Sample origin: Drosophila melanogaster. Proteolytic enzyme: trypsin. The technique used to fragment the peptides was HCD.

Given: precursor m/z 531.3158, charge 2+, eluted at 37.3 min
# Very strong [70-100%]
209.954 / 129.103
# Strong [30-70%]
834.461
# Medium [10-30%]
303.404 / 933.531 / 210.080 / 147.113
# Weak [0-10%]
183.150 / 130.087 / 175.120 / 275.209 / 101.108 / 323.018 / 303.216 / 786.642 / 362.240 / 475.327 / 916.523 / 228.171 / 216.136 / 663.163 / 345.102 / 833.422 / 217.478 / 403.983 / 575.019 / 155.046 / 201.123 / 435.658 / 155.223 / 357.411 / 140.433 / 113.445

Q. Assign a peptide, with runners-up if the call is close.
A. KVTEELSKK (99%)

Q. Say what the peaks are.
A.
101.108 → a1
129.103 → y1-H2O
130.087 → y1-NH3
147.113 → y1
228.171 → b2
275.209 → y2
362.240 → y3
475.327 → y4
834.461 → y7
933.531 → y8

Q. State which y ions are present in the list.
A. y1, y2, y3, y4, y7 and y8.